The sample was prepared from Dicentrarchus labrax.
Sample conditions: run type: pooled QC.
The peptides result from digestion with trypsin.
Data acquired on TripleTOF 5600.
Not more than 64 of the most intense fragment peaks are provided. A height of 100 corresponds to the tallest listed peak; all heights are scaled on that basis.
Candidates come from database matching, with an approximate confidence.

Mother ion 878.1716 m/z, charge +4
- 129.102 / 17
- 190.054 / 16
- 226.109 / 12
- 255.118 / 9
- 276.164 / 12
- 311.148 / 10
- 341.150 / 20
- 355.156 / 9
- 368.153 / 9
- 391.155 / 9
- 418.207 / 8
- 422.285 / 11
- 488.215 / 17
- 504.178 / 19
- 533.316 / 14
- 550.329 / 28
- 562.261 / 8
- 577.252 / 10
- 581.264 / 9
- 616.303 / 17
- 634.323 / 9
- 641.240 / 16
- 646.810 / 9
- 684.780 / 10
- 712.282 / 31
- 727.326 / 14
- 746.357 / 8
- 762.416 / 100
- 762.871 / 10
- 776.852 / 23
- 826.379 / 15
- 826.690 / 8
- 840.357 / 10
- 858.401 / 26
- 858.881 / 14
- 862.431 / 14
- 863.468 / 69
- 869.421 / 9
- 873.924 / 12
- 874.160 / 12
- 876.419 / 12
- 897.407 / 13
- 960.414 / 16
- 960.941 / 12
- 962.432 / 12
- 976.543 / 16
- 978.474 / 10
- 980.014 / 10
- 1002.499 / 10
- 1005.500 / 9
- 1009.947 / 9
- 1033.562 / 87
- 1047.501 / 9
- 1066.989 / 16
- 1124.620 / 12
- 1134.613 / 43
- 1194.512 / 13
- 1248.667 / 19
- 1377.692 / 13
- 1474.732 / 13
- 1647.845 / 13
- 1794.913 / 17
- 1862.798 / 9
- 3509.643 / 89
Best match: [Acetyl]-M[Oxidation]ENAHAKGPAEC[Propionamide]LAYFGVNENTGLTPDQFKK (0.99)
Elemental formula: C153H233N41O50S2
Theoretical neutral mass: 3508.6391 Da
Explained intensity: 67%
Bonds covered: 20 of 30
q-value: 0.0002
Precursor neutral mass: 3508.657 Da
Residues whose order the peaks leave open: E2-A4, G8-E11, L13-A14, P26-D27, Q28-K31
Fragment annotation:
- 129.102 / 17 (y1-H2O)
- 190.054 / 16 (b1)
- 226.109 / 12 (n/a)
- 255.118 / 9 (n/a)
- 276.164 / 12 (n/a)
- 311.148 / 10 (n/a)
- 341.150 / 20 (n/a)
- 355.156 / 9 (n/a)
- 368.153 / 9 (n/a)
- 391.155 / 9 (n/a)
- 418.207 / 8 (FGVN internal)
- 422.285 / 11 (n/a)
- 488.215 / 17 (AEC[Propionamide]L internal)
- 504.178 / 19 (b4)
- 533.316 / 14 (y4-NH3)
- 550.329 / 28 (y4)
- 562.261 / 8 (n/a)
- 577.252 / 10 (n/a)
- 581.264 / 9 (n/a)
- 616.303 / 17 (n/a)
- 634.323 / 9 (n/a)
- 641.240 / 16 (b5)
- 646.810 / 9 (n/a)
- 684.780 / 10 (b12^2+)
- 712.282 / 31 (b6)
- 727.326 / 14 (n/a)
- 746.357 / 8 (n/a)
- 762.416 / 100 (y6)
- 762.871 / 10 (n/a)
- 776.852 / 23 (b14^2+)
- 826.379 / 15 (b22^3+)
- 826.690 / 8 (n/a)
- 840.357 / 10 (b7)
- 858.401 / 26 (n/a)
- 858.881 / 14 (n/a)
- 862.431 / 14 (n/a)
- 863.468 / 69 (y7)
- 869.421 / 9 (n/a)
- 873.924 / 12 (prec-NH3^4+)
- 874.160 / 12 (n/a)
- 876.419 / 12 (n/a)
- 897.407 / 13 (n/a)
- 960.414 / 16 (b17^2+)
- 960.941 / 12 (n/a)
- 962.432 / 12 (n/a)
- 976.543 / 16 (y8)
- 978.474 / 10 (n/a)
- 980.014 / 10 (n/a)
- 1002.499 / 10 (n/a)
- 1005.500 / 9 (n/a)
- 1009.947 / 9 (b18^2+)
- 1033.562 / 87 (y9)
- 1047.501 / 9 (n/a)
- 1066.989 / 16 (b19^2+)
- 1124.620 / 12 (n/a)
- 1134.613 / 43 (y10)
- 1194.512 / 13 (b11)
- 1248.667 / 19 (y11)
- 1377.692 / 13 (y12)
- 1474.732 / 13 (y13-NH3)
- 1647.845 / 13 (y15)
- 1794.913 / 17 (y16)
- 1862.798 / 9 (b16)
- 3509.643 / 89 (prec)